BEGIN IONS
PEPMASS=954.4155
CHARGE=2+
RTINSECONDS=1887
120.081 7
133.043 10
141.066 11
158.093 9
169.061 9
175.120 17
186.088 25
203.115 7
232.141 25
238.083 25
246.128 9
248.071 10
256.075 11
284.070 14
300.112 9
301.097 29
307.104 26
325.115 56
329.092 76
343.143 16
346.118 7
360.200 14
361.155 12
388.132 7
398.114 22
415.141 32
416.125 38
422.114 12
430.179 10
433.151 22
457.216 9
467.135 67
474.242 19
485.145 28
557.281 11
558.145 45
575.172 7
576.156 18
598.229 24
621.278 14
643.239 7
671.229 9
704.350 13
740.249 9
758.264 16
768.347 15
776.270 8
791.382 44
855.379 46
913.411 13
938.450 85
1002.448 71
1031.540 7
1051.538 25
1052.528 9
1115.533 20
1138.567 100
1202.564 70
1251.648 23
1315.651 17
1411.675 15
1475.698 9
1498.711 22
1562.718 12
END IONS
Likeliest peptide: (cam)-QC(cam)SC(cam)ISIFSFM(ox)NQGR
Confidence in the match: leaning, 75%
Runners-up: another sequence or form (doubtful, 25%)
Precursor neutral mass: 1906.816 Da
Fragment annotation: 120.081 -> F immonium, 133.043 -> C(cam) immonium, 158.093 -> a1, 175.120 -> y1, 186.088 -> b1, 232.141 -> y2, 248.071 -> internal C(cam)S, 329.092 -> b2-NH3, 343.143 -> internal SC(cam)I-H2O, 346.118 -> b2, 360.200 -> y3, 361.155 -> internal SC(cam)I, 415.141 -> b3-H2O, 416.125 -> b3-NH3, 433.151 -> b3, 457.216 -> y4-NH3, 474.242 -> y4, 557.281 -> y5-CH4SO, 575.172 -> b4-H2O, 576.156 -> b4-NH3, 621.278 -> y5, 704.350 -> y6-CH4SO, 768.347 -> y6, 776.270 -> b6-NH3, 791.382 -> y7-CH4SO, 855.379 -> y7, 938.450 -> y8-CH4SO, 1002.448 -> y8, 1051.538 -> y9-CH4SO, 1115.533 -> y9, 1138.567 -> y10-CH4SO, 1202.564 -> y10, 1251.648 -> y11-CH4SO, 1315.651 -> y11, 1411.675 -> y12-CH4SO, 1498.711 -> y13-CH4SO, 1562.718 -> y13

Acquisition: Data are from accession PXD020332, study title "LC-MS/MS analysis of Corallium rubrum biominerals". Species sampled: Corallium rubrum. Conditions of this sample: material: axial skeleton; extract: soluble organic matrix (acetic acid soluble); setting: aquarium-cultured colonies, 18 °C seawater. Protease used: trypsin. Acquisition was done on Q Exactive HF.